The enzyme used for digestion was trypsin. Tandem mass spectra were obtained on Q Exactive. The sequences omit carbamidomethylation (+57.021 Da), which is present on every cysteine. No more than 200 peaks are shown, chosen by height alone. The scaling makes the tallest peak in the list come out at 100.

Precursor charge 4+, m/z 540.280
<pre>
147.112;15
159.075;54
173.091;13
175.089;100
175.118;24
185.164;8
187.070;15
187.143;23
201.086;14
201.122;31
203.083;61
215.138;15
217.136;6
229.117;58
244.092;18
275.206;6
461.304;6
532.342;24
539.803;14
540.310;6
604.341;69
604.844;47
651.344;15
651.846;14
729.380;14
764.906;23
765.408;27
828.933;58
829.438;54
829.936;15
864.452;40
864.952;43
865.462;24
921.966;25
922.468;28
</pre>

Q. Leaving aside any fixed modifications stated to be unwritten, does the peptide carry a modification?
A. No.

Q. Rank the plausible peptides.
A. AMIDAGAAGVHFEDQLASVKK
Assignment confidence: 99%
Not ruled out: none

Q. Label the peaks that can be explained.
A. y_1 at 147.112 | y_2 at 275.206 | y_4 at 461.304 | y_5 at 532.342 | y_11^2 at 651.344 | y_13^2 at 729.380 | y_14^2 at 764.906 | y_16^2 at 828.933 | y_17^2 at 864.452 | y_18^2 at 921.966 | b_2 at 203.083 | a_2 at 175.089 | internal-AS at 159.075 | internal-DA at 187.070 | internal-ID-CO at 201.122 | internal-ID at 229.117 | internal-DQ at 244.092 | y_11^2+i at 651.846 | y_14^2+i at 765.408 | y_16^2+i at 829.438 | y_16^2+2i at 829.936 | y_17^2+i at 864.952 | y_17^2+2i at 865.462 | y_18^2+i at 922.468

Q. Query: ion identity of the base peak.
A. Ion: a_2. m/z: 175.089. Corresponds to the first 2 residues (AM), charge 1+, minus CO.

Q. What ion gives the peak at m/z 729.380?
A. The identity of the m/z 729.380 peak is y_13^2: the last 13 residues (GVHFEDQLASVKK), charge 2+.